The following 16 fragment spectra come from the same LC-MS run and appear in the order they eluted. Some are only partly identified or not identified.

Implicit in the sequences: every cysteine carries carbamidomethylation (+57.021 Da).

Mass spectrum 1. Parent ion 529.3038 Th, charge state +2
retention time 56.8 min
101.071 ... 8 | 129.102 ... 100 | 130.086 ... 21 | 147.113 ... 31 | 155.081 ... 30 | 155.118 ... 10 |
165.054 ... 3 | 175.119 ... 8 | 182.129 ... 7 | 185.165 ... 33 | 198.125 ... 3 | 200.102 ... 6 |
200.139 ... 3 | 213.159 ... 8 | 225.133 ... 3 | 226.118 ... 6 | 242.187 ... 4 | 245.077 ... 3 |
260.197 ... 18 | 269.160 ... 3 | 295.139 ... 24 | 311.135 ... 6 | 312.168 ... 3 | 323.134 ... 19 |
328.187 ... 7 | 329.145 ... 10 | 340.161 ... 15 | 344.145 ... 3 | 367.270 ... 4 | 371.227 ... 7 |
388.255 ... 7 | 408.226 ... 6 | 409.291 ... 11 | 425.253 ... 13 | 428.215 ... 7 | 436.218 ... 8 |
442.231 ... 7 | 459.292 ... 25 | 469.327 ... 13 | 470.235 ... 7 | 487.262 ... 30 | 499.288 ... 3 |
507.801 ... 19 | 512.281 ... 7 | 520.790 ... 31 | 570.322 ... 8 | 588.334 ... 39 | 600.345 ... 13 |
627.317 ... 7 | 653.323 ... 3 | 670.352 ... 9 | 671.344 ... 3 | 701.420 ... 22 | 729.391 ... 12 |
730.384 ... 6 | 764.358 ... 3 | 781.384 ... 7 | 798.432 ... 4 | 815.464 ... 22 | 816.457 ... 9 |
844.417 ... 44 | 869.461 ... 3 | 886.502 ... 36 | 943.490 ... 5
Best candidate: (carb)-KANIEAQLK, high
Molecular formula: C45H80N14O15
Calculated mass: 1056.5928 Da
Error: +0.3 ppm
Marked peaks: 101.071 imm Q | 129.102 y1-H2O | 130.086 y1-NH3 | 147.113 y1 | 225.133 b2-H2O | 226.118 b2-NH3 | 242.187 y2-H2O | 260.197 y2 | 311.135 internal EAQ-H2O | 329.145 internal EAQ | 340.161 b3-NH3 | 371.227 y3-NH3 | 388.255 y3 | 428.215 internal ANIE | 442.231 internal IEAQ | 459.292 y4 | 520.790 precursor-NH3²⁺ | 570.322 y5-H2O | 588.334 y5 | 653.323 b6-NH3 | 670.352 b6 | 701.420 y6 | 781.384 b7-NH3 | 798.432 y7-NH3 | 815.464 y7 | 886.502 y8

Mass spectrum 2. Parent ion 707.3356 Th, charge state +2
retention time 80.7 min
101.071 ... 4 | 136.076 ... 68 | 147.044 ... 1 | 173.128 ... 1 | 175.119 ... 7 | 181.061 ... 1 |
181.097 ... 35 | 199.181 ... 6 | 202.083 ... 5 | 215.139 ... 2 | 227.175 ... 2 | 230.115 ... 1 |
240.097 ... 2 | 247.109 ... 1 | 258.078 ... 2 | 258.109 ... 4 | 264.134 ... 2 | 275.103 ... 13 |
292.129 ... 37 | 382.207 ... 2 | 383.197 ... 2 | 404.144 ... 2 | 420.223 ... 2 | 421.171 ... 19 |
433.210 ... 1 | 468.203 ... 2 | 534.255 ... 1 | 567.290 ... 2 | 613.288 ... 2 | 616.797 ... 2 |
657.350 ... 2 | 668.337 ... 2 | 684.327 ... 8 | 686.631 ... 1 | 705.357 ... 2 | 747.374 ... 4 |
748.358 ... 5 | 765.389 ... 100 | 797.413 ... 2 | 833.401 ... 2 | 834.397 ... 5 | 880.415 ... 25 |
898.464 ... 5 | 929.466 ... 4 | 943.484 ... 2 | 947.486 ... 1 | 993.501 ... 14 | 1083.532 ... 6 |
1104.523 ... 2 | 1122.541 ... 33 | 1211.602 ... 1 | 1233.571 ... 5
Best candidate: unassigned

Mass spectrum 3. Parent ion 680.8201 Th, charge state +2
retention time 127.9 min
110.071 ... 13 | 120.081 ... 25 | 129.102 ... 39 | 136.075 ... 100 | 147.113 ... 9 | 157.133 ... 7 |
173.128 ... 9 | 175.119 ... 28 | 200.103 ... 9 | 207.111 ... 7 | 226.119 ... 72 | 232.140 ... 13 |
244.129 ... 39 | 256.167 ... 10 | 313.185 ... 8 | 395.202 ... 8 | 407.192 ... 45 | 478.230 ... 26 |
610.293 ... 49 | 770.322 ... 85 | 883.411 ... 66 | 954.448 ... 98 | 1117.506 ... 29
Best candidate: (carb)-SLYALCSQYGR, high
Molecular formula: C58H89N17O19S
Calculated mass: 1359.6241 Da
Error: +1.1 ppm
Marked peaks: 136.075 imm Y | 175.119 y1 | 226.119 b2-H2O | 232.140 y2 | 244.129 b2 | 395.202 y3 | 407.192 b3 | 478.230 b4 | 610.293 y5 | 770.322 y6 | 883.411 y7 | 954.448 y8 | 1117.506 y9

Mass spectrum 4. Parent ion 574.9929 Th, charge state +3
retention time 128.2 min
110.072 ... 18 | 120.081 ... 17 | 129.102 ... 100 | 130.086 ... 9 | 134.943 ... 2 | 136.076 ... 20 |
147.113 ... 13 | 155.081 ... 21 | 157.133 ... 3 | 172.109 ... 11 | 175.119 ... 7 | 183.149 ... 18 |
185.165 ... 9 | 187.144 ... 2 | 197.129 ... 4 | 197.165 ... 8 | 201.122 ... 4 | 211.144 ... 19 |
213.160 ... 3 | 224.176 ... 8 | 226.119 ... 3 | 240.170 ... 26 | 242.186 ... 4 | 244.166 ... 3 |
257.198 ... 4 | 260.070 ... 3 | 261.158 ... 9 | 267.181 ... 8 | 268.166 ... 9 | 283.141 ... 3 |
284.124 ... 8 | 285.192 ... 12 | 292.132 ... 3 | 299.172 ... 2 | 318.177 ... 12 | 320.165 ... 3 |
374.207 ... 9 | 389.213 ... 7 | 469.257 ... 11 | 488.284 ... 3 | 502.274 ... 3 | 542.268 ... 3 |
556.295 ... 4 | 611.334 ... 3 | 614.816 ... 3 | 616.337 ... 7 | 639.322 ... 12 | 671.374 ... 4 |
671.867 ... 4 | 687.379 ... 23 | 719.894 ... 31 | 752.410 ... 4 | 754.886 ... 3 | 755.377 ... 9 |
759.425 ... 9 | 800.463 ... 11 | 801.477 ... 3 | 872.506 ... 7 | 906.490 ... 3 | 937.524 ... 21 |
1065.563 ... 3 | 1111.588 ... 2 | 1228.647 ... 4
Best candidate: (carb)-KIPLYQHIANLAGNK, high
Molecular formula: C78H127N23O21
Calculated mass: 1721.9577 Da
Error: -0.5 ppm
Marked peaks: 110.072 imm H | 129.102 y1-H2O | 130.086 y1-NH3 | 136.076 imm Y | 147.113 y1 | 172.109 b1 | 183.149 internal IP-CO | 211.144 internal IP | 257.198 a2 | 261.158 y2 | 267.181 b2-H2O | 268.166 b2-NH3 | 285.192 b2 | 292.132 internal YQ | 299.172 internal IAN | 318.177 y3 | 374.207 internal PLY | 389.213 y4 | 469.257 y9²⁺ | 542.268 internal LYQH | 611.334 b10²⁺ | 614.816 y11²⁺ | 616.337 y6 | 639.322 internal PLYQH | 671.374 y12²⁺ | 687.379 y7 | 719.894 y13²⁺ | 752.410 internal PLYQHI | 800.463 y8 | 906.490 b7-NH3 | 937.524 y9 | 1065.563 y10 | 1228.647 y11

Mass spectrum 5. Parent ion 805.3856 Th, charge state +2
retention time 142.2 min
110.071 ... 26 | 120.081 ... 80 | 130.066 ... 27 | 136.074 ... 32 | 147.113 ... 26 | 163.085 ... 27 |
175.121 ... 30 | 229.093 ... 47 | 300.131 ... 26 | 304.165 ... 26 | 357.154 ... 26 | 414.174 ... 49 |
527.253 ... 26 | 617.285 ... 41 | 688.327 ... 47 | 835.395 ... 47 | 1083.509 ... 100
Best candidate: (carb)-GQAGGLTFFAPSEER, high
Molecular formula: C70H104N20O24
Calculated mass: 1608.7532 Da
Error: +2.1 ppm
Marked peaks: 120.081 imm F | 175.121 y1 | 229.093 b2 | 300.131 b3 | 304.165 y2 | 357.154 b4 | 414.174 b5 | 527.253 b6 | 617.285 y5 | 688.327 y6 | 835.395 y7 | 1083.509 y9

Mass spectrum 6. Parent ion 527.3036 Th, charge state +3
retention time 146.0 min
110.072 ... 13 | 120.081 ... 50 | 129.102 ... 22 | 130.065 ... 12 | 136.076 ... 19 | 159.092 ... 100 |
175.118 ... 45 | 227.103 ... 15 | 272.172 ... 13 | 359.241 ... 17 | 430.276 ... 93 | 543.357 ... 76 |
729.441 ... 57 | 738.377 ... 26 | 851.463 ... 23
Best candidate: not identified

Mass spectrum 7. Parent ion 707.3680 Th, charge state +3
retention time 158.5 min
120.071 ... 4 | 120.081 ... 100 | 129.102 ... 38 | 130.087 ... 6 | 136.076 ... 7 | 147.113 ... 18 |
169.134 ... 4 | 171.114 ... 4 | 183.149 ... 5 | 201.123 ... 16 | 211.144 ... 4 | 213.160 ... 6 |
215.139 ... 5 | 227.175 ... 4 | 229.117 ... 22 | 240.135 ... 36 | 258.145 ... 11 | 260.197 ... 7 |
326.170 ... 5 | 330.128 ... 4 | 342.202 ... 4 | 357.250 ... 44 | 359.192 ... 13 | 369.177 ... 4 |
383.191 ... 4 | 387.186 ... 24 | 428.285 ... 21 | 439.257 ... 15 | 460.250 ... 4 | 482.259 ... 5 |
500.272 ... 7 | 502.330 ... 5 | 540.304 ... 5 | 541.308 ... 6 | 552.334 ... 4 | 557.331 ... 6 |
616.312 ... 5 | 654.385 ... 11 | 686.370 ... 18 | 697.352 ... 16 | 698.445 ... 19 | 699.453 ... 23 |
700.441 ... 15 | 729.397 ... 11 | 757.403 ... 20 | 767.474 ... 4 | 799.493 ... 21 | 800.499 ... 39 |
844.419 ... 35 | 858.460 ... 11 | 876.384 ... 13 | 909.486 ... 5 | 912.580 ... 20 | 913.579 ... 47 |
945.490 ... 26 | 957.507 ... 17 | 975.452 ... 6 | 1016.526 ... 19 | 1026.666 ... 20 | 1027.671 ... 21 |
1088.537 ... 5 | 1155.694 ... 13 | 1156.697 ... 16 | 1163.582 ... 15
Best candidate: none found

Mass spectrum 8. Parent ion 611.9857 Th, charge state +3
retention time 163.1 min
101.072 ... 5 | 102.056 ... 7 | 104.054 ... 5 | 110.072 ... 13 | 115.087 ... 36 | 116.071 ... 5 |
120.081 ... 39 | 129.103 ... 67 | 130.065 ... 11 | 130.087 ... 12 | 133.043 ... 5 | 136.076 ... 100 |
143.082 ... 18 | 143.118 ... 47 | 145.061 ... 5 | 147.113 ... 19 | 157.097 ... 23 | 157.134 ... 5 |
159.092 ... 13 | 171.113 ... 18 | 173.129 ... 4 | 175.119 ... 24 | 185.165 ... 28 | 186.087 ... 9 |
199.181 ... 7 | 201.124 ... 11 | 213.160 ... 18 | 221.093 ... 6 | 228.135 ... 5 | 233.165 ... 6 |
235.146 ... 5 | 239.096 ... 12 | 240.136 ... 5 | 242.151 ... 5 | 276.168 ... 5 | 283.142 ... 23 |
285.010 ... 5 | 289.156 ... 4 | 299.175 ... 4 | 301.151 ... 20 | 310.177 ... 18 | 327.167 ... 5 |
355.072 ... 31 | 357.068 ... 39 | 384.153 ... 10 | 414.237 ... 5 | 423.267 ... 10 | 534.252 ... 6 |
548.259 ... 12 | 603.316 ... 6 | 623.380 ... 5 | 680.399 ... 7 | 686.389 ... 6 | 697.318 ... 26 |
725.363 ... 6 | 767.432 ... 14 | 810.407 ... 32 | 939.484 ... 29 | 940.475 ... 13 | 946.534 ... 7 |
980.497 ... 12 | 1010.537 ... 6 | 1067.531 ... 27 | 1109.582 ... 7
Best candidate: GLYGYVAGLGDSGSILYK at M+1, very high
Molecular formula: C85H129N19O26
Calculated mass: 1831.9356 Da
Marked peaks: 129.103 y1-H2O | 130.087 y1-NH3 | 136.076 imm Y | 143.118 a2 | 147.113 y1 | 171.113 b2 | 228.135 internal VAG | 242.151 internal AGL | 310.177 y2 | 384.153 internal YGY | 623.380 y5 | 680.399 y6 | 767.432 y7 | 939.484 y9 | 1109.582 y11

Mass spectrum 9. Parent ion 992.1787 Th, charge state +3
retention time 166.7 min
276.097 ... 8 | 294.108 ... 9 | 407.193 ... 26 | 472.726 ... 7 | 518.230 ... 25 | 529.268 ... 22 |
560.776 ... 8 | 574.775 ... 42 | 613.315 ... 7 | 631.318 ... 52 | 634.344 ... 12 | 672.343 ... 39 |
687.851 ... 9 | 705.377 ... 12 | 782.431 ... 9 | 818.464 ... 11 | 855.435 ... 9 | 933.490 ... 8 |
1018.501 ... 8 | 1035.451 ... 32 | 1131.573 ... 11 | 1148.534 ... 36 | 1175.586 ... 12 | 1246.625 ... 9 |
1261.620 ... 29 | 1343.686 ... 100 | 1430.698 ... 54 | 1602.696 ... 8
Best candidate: (carb)-SYIEKPNCIILAVSPANQDLATSDAIK, high
Molecular formula: C129H212N34O44S
Calculated mass: 2973.5117 Da
Error: +0.9 ppm
Marked peaks: 276.097 b2-H2O | 294.108 b2 | 407.193 b3 | 518.230 b8²⁺ | 574.775 b9²⁺ | 631.318 b10²⁺ | 634.344 y6 | 672.343 y13²⁺ | 687.851 b11²⁺ | 705.377 y7 | 818.464 y8 | 933.490 y9 | 1035.451 b8 | 1148.534 b9 | 1175.586 y11 | 1246.625 y12 | 1261.620 b10 | 1343.686 y13 | 1430.698 y14

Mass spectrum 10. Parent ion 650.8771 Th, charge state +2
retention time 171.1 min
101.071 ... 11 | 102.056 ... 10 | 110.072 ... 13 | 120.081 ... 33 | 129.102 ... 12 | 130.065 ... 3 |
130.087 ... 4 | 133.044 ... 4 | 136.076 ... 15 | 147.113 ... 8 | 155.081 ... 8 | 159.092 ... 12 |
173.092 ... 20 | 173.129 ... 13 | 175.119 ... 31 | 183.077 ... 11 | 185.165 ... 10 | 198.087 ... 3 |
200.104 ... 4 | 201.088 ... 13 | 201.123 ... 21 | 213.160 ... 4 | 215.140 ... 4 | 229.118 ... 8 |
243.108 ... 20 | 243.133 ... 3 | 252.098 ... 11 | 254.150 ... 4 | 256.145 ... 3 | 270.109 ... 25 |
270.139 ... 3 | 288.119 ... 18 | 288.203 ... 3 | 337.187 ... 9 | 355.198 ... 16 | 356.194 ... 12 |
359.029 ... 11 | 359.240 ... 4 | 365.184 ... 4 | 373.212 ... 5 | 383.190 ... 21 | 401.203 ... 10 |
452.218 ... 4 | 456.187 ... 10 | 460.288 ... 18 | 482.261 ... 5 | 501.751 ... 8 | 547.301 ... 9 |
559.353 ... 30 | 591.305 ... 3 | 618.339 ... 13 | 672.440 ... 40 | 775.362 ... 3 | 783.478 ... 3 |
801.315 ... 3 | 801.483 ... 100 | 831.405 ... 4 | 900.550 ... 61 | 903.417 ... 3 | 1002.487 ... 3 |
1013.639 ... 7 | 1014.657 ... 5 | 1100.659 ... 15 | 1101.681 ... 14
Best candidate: not identified

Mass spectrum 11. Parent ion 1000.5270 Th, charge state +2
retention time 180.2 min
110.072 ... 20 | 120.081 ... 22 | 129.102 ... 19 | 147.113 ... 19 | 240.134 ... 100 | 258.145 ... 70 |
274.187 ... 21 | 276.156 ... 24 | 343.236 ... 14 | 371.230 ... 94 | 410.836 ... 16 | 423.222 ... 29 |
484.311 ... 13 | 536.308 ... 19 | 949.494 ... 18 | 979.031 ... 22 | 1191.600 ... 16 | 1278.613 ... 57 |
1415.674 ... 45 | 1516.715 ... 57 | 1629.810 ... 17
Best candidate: (carb)-TLIITHSNQALNDLFEK, high
Molecular formula: C88H142N24O29
Calculated mass: 1999.0375 Da
Error: +1.0 ppm
Marked peaks: 110.072 imm H | 120.081 imm F | 129.102 y1-H2O | 147.113 y1 | 240.134 b2-H2O | 258.145 b2 | 276.156 y2 | 343.236 a3 | 371.230 b3 | 423.222 y3 | 484.311 b4 | 536.308 y4 | 949.494 y8 | 1191.600 y10 | 1278.613 y11 | 1415.674 y12 | 1516.715 y13 | 1629.810 y14

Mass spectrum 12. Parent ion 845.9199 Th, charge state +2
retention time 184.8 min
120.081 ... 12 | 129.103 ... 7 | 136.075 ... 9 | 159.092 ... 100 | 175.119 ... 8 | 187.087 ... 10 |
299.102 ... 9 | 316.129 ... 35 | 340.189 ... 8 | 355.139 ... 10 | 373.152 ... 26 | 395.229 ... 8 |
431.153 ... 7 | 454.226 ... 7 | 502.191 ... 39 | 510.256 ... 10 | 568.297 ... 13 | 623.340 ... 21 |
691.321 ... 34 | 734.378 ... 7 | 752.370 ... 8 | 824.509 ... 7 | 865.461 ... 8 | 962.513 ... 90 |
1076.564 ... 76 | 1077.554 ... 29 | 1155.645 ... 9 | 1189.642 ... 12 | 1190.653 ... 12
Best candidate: unknown

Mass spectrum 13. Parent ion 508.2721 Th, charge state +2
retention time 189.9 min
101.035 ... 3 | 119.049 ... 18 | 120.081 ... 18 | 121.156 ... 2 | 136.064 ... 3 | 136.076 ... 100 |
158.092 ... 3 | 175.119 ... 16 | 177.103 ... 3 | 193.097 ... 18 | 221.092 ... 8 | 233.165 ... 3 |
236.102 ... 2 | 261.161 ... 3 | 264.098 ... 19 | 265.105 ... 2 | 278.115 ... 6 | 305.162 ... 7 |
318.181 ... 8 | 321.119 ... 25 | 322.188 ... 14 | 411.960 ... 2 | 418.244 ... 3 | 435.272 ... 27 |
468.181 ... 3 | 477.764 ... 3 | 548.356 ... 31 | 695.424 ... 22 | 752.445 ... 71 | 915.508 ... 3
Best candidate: (carb)-GYGFILFR, high
Molecular formula: C50H70N12O11
Calculated mass: 1014.5287 Da
Error: +0.9 ppm
Marked peaks: 101.035 b1 | 120.081 imm F | 136.076 imm Y | 158.092 y1-NH3 | 175.119 y1 | 193.097 internal YG-CO | 221.092 internal YG | 233.165 internal FI-CO | 236.102 a2 | 261.161 internal FI | 264.098 b2 | 305.162 y2-NH3 | 318.181 internal GFI | 321.119 b3 | 322.188 y2 | 418.244 y3-NH3 | 435.272 y3 | 548.356 y4 | 695.424 y5 | 752.445 y6 | 915.508 y7

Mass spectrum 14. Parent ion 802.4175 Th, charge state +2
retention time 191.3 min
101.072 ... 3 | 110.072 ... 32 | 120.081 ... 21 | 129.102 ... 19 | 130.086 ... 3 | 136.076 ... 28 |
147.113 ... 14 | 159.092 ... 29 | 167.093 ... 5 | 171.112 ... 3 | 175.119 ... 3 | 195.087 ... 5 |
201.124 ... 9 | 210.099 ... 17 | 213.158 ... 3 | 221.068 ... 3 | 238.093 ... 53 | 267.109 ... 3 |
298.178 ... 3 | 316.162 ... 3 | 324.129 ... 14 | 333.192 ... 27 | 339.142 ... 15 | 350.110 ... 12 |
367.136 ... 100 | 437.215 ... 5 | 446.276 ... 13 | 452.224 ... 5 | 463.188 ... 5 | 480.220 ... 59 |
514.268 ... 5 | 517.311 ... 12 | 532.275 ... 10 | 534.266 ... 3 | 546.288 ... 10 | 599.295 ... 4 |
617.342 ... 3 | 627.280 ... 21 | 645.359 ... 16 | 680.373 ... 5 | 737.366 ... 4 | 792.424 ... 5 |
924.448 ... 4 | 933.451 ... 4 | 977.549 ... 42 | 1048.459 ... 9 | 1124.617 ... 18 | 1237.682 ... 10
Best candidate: (carb)-GHELFPTVYALWK, high
Molecular formula: C78H110N18O19
Calculated mass: 1602.8195 Da
Error: +0.6 ppm
Marked peaks: 110.072 imm H | 120.081 imm F | 129.102 y1-H2O | 130.086 y1-NH3 | 136.076 imm Y | 147.113 y1 | 159.092 imm W | 201.124 internal TV | 210.099 a2 | 238.093 b2 | 267.109 internal HE | 298.178 internal PTV | 316.162 y2-NH3 | 333.192 y2 | 339.142 a3 | 367.136 b3 | 446.276 y3 | 452.224 a4 | 480.220 b4 | 517.311 y4 | 532.275 internal PTVYA | 599.295 a5 | 627.280 b5 | 645.359 internal PTVYAL | 680.373 y5 | 924.448 b8 | 977.549 y8 | 1124.617 y9 | 1237.682 y10

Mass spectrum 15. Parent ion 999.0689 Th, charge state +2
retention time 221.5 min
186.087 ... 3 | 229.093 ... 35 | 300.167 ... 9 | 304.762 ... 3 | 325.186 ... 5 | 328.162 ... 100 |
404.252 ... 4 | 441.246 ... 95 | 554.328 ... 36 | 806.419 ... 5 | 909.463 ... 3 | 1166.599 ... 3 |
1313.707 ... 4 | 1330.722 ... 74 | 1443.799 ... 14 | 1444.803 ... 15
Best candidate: (carb)-GQVLLIPVQSLSDTVGSLK, low
Marked peaks: 229.093 b2 | 300.167 a3 | 325.186 internal PVQ | 328.162 b3 | 404.252 y4 | 441.246 b4 | 554.328 b5 | 806.419 y8 | 1313.707 y13-NH3 | 1330.722 y13 | 1443.799 y14 | 1444.803 y14 isotope

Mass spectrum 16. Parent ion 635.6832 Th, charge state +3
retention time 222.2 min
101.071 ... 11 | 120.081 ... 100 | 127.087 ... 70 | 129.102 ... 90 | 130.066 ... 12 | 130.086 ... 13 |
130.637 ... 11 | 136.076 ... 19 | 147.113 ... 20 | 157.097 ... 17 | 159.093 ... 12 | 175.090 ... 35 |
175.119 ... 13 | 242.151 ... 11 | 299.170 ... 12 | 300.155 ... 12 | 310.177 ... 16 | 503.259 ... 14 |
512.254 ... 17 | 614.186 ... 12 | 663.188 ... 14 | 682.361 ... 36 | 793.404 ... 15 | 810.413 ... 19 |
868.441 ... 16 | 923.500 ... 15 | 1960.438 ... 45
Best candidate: LGQINGVDALLQAVAMYK at M+1, high
Molecular formula: C85H142N22O25S
Calculated mass: 1903.0237 Da
Marked peaks: 101.071 imm Q | 129.102 y1-H2O | 130.086 y1-NH3 | 136.076 imm Y | 147.113 y1 | 242.151 internal AVA | 299.170 b3 | 300.155 internal DAL | 310.177 y2 | 512.254 y4 | 682.361 y6 | 793.404 y7-NH3 | 810.413 y7 | 868.441 b9 | 923.500 y8

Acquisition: The protease here was trypsin. The peptides were measured on Q Exactive.